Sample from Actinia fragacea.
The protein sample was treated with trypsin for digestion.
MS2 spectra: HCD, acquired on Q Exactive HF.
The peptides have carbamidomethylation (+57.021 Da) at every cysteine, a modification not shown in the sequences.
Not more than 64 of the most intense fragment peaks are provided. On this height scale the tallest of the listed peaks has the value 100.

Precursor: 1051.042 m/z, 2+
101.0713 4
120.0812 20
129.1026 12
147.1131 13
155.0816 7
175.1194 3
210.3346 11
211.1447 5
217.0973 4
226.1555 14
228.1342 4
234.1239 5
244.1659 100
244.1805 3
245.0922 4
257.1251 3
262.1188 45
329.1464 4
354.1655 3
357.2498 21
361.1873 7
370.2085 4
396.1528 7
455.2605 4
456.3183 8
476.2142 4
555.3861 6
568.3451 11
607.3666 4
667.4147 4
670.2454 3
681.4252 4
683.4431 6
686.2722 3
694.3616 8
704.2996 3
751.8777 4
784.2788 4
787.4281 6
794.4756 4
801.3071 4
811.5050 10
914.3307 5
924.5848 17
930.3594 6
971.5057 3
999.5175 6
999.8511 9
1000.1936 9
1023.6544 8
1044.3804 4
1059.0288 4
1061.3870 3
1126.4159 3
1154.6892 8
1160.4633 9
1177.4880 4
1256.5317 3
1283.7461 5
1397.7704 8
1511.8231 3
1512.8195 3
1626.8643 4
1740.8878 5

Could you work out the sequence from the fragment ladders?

With a charge of 2+, the precursor at m/z 1051.042 amounts to 2100.069 Da as a neutral molecule.

For the y series, read from the C-terminus and start from water plus a proton (19.018):
y1 147.1131: +128.0953 = K
y2 244.1659: +97.0528 = P
y3 357.2498: +113.0839 = L/I
y4 456.3183: +99.0685 = V
y5 555.3861: +99.0678 = V
y6 683.4431: +128.0570 = Q
y7 811.5050: +128.0619 = Q
y8 924.5848: +113.0798 = L/I
y9 1023.6544: +99.0696 = V
y10 1154.6892: +131.0348 = M
y11 1283.7461: +129.0569 = E
y12 1397.7704: +114.0243 = N
y13 1511.8231: +114.0527 = N
y15 1740.8878: +229.0647 = a mass that would fit D + N
Mass difference, last y ion to MH+: 360.19 = an open gap

b ladder from the N-terminus, baseline proton = 1.007:
b2 262.1188: +261.1115 = a mass that would fit F + N
b3 361.1873: +99.0685 = V
b4 476.2142: +115.0269 = D
b6 704.2996: +228.0854 = a mass that would fit M + P, or N + N
b? 1177.4880: +473.1884 = an open gap

Between the cleavages of b 476.2142 and y 1511.8231, by the precursor mass: 114.05 = N

Putting the steps together: <gap 261.1115>VDNNNEMVLQQVVLPK. This is not a full sequence. L stands for leucine or isoleucine, which have the same mass.

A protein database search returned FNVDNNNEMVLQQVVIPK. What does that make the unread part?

261.1115 Da is FN, whose residues add up to 261.111.
Whole peptide: calculated 2100.067 Da, measured 2100.069.

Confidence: high, 99%
Peaks accounted for: 101.0713 -> imm(Q); 120.0812 -> imm(F); 129.1026 -> y1-18; 147.1131 -> y1; 211.1447 -> int IP; 226.1555 -> y2-18; 228.1342 -> int QV; 234.1239 -> a2; 244.1659 -> y2; 245.0922 -> b2-17; 257.1251 -> int QQ; 262.1188 -> b2; 329.1464 -> int NVD; 357.2498 -> y3; 361.1873 -> b3; 370.2085 -> int LQQ; 455.2605 -> int QQVV; 456.3183 -> y4; 476.2142 -> b4; 555.3861 -> y5; 683.4431 -> y6; 704.2996 -> b6; 794.4756 -> y7-17; 801.3071 -> b7-17; 811.5050 -> y7; 924.5848 -> y8; 930.3594 -> b8-17; 1023.6544 -> y9; 1061.3870 -> b9-17; 1154.6892 -> y10; 1160.4633 -> b10-17; 1177.4880 -> b10; 1283.7461 -> y11; 1397.7704 -> y12; 1511.8231 -> y13; 1512.8195 -> y13 M+1; 1740.8878 -> y15